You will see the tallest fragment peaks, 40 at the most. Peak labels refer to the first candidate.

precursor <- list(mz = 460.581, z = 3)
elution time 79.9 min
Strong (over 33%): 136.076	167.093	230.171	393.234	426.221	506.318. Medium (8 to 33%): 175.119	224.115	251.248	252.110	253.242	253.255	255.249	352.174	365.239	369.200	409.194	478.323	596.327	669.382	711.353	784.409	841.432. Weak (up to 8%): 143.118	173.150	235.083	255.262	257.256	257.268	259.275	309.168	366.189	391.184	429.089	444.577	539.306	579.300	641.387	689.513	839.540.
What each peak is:
m/z 136.076: immonium Y
m/z 393.234: b1+
m/z 506.318: b2+
m/z 426.221: y3+
m/z 230.171: tag ion
m/z 252.110: internal-GH(cam)
m/z 365.239: a1+
m/z 784.409: b4+
m/z 175.119: y1+
m/z 596.327: y5+
m/z 478.323: a2+
m/z 369.200: y2+
m/z 224.115: internal-GH(cam)-CO
m/z 409.194: y3-NH3+
m/z 669.382: b3+
m/z 711.353: y6+
m/z 841.432: b5+
m/z 352.174: y2-NH3+
m/z 539.306: y4+
m/z 579.300: y5-NH3+
m/z 641.387: a3+
Likeliest peptide: (tmt)-YLYDGIGH(cam)R (fairly high)
Molecular formula: C60[13C]4H95N16[15N]O17 | Theoretical neutral mass: 1378.7196 Da | Intensity explained: 79% | Cleavages seen: 8 of 8 | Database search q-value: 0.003 | Source protein: Ependymin-like (A0A3Q2CNJ9) | Taxon: Cyprinodon variegatus | Measured neutral mass: 1378.721 Da | Stretches of unproven order: none

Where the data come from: Source organism: Cyprinodon variegatus. Conditions of this sample: run type: fraction series; material: liver; sex: male; TMT mix: 5 ethinyl estradiol 100 ng/L pools and 5 solvent control (DMSO) pools; time: 7 days exposure. Digestion of the proteins employed trypsin. Recorded on LTQ Orbitrap Elite.